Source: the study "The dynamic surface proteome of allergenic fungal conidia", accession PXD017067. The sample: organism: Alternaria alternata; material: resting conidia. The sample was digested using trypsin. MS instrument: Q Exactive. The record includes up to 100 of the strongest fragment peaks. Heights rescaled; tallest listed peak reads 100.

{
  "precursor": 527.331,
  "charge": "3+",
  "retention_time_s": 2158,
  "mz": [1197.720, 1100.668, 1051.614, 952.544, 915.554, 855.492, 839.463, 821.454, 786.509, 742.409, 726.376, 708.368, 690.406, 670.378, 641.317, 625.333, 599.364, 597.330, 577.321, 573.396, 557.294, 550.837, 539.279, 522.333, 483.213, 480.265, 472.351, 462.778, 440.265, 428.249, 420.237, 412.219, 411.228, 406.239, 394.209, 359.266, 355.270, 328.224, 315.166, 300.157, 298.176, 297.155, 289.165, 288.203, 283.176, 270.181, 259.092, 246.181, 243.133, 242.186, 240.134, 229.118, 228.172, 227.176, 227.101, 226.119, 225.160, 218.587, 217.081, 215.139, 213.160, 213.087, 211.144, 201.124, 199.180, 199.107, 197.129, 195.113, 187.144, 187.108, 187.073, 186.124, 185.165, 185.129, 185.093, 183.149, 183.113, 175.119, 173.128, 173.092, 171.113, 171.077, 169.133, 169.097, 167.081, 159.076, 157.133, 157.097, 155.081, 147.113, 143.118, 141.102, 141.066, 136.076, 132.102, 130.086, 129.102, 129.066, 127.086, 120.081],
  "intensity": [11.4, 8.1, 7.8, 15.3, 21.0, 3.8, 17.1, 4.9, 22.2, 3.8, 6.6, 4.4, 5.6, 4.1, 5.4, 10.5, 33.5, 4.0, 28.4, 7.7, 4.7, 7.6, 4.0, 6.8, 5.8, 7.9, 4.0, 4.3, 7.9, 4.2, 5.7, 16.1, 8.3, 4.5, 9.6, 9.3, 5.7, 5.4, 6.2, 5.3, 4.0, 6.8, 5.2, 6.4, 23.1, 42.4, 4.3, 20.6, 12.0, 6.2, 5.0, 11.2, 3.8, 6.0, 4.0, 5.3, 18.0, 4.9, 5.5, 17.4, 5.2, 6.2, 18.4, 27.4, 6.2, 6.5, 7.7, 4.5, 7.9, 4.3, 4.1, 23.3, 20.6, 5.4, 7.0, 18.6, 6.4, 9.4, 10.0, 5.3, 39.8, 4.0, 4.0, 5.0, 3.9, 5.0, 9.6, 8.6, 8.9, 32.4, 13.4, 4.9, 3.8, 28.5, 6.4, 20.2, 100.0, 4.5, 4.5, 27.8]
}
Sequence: IGVIPGKEGGVTLLVK (99%)
Chemical formula: C73H130N18O20
Bonds covered: 11 of 15
Peptide ends: one end was not made by the enzyme
Residues whose order the peaks leave open: I1-G2, G6-K7, G9-V11
Interpreted peaks: 129.102 y1-18, 270.181 b3, 171.113 b2, 599.364 y12^2, 147.113 y1, 283.176 int(PGK), 786.509 y8, 915.554 y9, 246.181 y2, 130.086 y1-17, 412.219 int(PGKE), 143.118 a2, 1197.720 y12, 359.266 y3, 1100.668 y11, 573.396 y5, 550.837 y11^2, 297.155 int(GKE-18), 315.166 int(GKE), 242.186 a3, 328.224 y6-17^2, 472.351 y4, 228.172 y2-18